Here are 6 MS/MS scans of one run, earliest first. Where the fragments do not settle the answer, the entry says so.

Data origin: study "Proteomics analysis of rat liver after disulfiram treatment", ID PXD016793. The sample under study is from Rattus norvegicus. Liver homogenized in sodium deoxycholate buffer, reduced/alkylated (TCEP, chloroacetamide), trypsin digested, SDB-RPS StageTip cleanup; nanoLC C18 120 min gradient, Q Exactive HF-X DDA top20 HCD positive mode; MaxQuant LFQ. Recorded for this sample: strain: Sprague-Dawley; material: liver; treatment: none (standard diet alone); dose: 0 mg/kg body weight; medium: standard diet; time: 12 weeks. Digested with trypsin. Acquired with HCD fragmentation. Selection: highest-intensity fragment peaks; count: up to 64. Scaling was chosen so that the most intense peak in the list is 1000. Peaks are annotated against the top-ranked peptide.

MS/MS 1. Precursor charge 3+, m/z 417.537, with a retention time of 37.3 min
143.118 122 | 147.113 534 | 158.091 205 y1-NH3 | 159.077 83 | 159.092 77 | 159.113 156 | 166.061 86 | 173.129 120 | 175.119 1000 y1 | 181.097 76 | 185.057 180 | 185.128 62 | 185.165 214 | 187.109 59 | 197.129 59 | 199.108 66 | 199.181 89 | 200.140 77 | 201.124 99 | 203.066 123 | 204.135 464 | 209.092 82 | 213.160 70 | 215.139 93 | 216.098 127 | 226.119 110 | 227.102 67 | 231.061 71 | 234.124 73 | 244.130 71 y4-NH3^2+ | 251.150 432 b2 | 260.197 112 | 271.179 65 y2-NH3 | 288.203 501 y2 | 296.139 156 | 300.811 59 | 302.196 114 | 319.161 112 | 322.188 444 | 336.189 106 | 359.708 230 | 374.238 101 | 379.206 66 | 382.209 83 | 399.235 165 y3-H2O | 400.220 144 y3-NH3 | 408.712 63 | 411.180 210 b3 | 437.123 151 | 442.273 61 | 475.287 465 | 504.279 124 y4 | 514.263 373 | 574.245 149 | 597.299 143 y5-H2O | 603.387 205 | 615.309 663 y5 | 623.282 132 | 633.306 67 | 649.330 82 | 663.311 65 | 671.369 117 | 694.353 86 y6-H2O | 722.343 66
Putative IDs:
#1 LHC(cam)QPE(-h2o)SELR - 85%
#2 anything else - 15%
Mods: carbamidomethylation on C3 and dehydration on E6; Share of listed intensity explained: 35%; Cleavages seen: 6 of 9; Protein match: 2-oxo-4-hydroxy-4-carboxy-5-ureidoimidazoline decarboxylase (Urad, M0RCU5); Residues: 139-148; Observed mass: 1249.589 Da

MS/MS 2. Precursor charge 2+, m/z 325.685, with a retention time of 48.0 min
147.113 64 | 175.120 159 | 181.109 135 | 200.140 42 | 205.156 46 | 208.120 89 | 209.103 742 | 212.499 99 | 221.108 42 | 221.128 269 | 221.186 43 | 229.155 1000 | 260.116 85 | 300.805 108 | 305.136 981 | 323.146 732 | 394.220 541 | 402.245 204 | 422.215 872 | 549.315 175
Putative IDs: unassigned
Observed mass: 649.355 Da

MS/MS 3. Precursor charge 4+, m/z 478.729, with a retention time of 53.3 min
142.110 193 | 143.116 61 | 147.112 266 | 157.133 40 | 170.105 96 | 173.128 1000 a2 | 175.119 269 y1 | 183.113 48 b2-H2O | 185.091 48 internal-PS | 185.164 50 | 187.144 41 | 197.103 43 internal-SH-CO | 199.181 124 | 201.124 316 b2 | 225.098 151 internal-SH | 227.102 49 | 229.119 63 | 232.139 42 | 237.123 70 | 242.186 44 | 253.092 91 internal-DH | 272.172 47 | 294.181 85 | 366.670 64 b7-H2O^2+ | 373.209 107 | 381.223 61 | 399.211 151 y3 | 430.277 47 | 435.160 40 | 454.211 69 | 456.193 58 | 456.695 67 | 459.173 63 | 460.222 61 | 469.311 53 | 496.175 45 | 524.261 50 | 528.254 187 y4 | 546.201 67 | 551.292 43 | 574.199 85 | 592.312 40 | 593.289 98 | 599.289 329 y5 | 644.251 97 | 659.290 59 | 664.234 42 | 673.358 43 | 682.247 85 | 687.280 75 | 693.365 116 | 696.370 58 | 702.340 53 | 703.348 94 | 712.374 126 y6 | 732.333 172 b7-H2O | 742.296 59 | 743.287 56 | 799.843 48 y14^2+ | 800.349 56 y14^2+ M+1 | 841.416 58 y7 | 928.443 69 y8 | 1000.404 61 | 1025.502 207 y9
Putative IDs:
#1 SLLD(-h2o)SDHHPSEIAESHR - 40%
#2 SLLDSD(-h2o)HHPSEIAESHR - 40%
#3 SLLDS(-h2o)DHHPSEIAESHR - 10%
The peaks do not settle the modification site.
Protein match: Histidine ammonia-lyase (Hal, P21213); Residues: 370-386; Observed mass: 1910.887 Da

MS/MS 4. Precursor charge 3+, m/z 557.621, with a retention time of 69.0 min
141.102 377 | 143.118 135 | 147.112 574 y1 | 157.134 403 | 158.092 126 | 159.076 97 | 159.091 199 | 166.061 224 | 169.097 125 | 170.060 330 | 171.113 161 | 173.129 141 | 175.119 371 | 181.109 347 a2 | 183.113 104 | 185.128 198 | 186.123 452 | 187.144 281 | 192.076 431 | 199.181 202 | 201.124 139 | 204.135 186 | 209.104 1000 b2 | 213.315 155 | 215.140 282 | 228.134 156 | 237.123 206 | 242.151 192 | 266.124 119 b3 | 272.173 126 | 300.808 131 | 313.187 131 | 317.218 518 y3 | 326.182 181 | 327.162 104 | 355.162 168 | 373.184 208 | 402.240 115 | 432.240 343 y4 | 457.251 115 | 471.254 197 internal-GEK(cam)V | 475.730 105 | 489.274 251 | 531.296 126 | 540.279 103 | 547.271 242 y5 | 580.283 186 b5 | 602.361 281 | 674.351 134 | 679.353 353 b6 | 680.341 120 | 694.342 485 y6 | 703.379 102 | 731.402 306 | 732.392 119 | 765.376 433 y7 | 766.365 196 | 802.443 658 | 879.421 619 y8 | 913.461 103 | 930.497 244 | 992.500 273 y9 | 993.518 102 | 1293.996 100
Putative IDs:
#1 AHGEK(cam)VINAFDDGLK - 65%
#2 AHGE(cam)KVINAFDDGLK - 5%
#3 anything else - 30%
The peaks do not settle the modification site.
Observed mass: 1669.841 Da

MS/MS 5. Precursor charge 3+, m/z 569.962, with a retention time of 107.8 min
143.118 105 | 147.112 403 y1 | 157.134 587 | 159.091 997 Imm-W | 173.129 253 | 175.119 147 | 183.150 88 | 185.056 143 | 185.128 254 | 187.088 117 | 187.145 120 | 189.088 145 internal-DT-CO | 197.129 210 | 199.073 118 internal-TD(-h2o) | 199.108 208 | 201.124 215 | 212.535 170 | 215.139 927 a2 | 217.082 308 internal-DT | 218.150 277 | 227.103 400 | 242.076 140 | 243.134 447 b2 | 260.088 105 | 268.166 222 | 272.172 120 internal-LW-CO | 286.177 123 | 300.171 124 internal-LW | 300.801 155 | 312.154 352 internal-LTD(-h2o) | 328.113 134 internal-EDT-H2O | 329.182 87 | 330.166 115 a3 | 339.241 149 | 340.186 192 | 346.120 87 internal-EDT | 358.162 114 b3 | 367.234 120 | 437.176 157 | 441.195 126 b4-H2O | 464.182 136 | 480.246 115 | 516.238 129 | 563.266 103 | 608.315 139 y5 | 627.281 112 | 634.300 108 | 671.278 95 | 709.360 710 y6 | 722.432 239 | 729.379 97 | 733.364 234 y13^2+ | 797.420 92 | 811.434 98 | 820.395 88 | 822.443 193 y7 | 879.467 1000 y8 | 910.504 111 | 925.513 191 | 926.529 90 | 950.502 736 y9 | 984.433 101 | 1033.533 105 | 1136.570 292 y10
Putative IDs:
#1 LEDTLWAGLTD(-h2o)QHVK - 80%
#2 anything else - 20%
Observed mass: 1706.864 Da

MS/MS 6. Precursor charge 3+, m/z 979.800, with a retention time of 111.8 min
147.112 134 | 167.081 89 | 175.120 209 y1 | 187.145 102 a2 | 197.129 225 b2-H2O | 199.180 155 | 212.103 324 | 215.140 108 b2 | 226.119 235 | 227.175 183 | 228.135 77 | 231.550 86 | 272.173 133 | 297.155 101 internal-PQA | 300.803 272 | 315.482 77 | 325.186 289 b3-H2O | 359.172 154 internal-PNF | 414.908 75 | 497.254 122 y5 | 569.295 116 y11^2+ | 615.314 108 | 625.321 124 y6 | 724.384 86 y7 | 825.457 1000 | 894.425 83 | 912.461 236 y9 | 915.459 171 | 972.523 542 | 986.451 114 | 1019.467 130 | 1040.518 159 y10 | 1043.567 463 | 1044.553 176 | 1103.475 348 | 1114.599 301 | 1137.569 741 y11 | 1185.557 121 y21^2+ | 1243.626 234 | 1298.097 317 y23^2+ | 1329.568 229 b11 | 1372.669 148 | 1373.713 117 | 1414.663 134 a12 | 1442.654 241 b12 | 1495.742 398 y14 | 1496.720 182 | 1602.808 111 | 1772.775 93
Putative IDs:
#1 LTQPQAFDYNEIPNFPQSTVQGHAGR and a sodium ion in place of a proton (+21.982 Da), position not fixed by the fragments - 40%
#2 anything else - 60%
Observed mass: 2936.378 Da